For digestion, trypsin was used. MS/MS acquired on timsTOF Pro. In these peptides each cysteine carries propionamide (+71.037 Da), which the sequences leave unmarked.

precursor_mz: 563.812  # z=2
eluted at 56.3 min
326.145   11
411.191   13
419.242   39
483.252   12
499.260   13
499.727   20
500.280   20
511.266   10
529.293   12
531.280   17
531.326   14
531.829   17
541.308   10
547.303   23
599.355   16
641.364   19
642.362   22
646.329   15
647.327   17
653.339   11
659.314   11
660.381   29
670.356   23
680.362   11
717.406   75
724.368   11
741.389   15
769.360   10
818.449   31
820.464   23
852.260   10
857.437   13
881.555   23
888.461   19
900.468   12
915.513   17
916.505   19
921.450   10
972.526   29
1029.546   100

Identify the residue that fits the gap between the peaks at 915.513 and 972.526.
The spacing of 57.013 matches glycine (G), whose residue mass is 57.021.

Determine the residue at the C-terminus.
Arginine [R].

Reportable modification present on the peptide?
No modification to report.

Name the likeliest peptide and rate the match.
- PGGPTGLQPFR 0.99

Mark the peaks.
419.242 [y(3)]; 529.293 [y(4)-H2O]; 547.303 [y(4)]; 660.381 [y(5)]; 717.406 [y(6)]; 818.449 [y(7)]; 915.513 [y(8)]; 972.526 [y(9)]; 1029.546 [y(10)]

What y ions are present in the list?
y3, y4, y5, y6, y7, y8, y9 and y10.

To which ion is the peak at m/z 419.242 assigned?
The signal at m/z 419.242 is annotated y(3): the last 3 residues (PFR), charge 1+.

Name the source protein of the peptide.
Kelch repeat and BTB domain-containing protein 11 (KBTBD11, O94819), residues 544 to 554.